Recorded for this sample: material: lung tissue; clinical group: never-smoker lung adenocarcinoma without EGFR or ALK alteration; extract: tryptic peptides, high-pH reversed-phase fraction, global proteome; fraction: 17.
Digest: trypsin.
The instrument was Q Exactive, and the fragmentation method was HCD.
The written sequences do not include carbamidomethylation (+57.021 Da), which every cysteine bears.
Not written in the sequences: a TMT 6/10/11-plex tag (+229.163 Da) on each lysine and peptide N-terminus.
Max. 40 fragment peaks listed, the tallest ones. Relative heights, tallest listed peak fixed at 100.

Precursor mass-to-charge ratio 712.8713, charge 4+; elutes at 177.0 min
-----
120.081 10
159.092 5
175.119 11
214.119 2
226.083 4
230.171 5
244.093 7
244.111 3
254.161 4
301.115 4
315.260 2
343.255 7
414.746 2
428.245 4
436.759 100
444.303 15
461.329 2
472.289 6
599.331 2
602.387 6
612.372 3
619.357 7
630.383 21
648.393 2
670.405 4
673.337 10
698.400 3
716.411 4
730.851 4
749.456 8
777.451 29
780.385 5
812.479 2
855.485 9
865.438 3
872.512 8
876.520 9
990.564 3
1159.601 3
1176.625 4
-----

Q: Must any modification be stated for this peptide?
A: Nope.

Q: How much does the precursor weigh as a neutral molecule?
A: (m/z − 1.00728) × 4 = 2847.456 Da.

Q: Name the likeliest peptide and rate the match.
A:
#1 LTWFVNEGLVDGWDDPRFPTVR, very high

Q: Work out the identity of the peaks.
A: y1 = 175.119 | y4 = 472.289 | y5 = 619.357 | y7 = 872.512 | y7(2+) = 436.759 | y11(2+) = 673.337 | y12(2+) = 730.851 | y13(2+) = 780.385 | y15(2+) = 865.438 | b1 = 343.255 | b2 = 444.303 | b3 = 630.383 | b4 = 777.451 | b5 = 876.520 | b6 = 990.564 | b8 = 1176.625 | y7-NH3 = 855.485 | y7-NH3(2+) = 428.245 | b3-H2O = 612.372 | b8-NH3 = 1159.601 | a1 = 315.260 | a3 = 602.387 | a4 = 749.456 | int. VN = 214.119 | int. NE-H2O = 226.083 | int. NE = 244.093 | int. PR = 254.161 | int. NEG = 301.115 | int. PRFPT = 599.331 | int. PRFPTV = 698.400 | imm(F) = 120.081 | imm(W) = 159.092 | whole tag = 230.171

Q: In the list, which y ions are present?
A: y1, y4, y5, y7, y11, y12, y13 and y15.

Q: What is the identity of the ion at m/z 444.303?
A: That's b2 at m/z 444.303, in other words the first 2 residues (LT), charge 1+.

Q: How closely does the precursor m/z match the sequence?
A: The calculated m/z comes out at 712.8710, for an error of +0.5 ppm.

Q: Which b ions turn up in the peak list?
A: b1, b2, b3, b4, b5, b6 and b8.